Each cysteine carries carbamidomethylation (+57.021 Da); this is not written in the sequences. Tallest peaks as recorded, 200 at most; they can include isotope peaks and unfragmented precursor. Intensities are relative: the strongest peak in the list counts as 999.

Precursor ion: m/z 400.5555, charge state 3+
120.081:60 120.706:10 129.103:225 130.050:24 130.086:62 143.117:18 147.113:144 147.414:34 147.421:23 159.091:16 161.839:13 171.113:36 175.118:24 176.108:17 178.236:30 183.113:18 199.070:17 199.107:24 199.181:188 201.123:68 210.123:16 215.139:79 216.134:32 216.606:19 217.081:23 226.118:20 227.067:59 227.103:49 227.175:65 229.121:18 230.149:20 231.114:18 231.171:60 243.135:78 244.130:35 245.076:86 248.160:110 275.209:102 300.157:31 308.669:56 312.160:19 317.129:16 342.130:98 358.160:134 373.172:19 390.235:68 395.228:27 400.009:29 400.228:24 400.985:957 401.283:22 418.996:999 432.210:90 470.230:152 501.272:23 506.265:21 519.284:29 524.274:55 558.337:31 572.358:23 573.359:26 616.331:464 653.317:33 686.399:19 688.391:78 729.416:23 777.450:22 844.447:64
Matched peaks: y1 +K = 147.11, y2 +K = 275.21, y3 +D = 390.24, y4 +E = 519.28, y5 +P = 616.33, y5 2+ = 308.67, y6 +I = 729.42, y7 +D = 844.45, b2 +LL = 227.18, y1-H2O = 129.10, y1-NH3 = 130.09, y4-H2O = 501.27, y5-NH3 2+ = 300.16, a2 = 199.18, internal PED = 342.13, internal LED = 358.16, internal EDK = 373.17
Proposed peptide: LLEDIPEDKK
Estimated probability: 0.99
Modified residues: none
Formula: C53H90N12O19
Calculated mass: 1198.6445 Da
Error: +0.1 ppm
Bond coverage: 8 of 9
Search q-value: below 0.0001
From protein: CCAAT/enhancer-binding protein gamma-like (LOC113494258, A0A7E5VJ43)
Protein positions: 109-118
Observed mass: 1198.645 Da

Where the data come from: Species in the dataset: Spodoptera frugiperda and Trichoplusia ni. Sample conditions: strain: High Five; material: cells; extract: tryptic peptides, high pH reversed-phase prefractionated; method: MaxQuant Andromeda peak list, HCD FTMS. Protease used: trypsin. Multiply charged fragments may be listed at their singly charged m/z, since the data were charge-deconvoluted.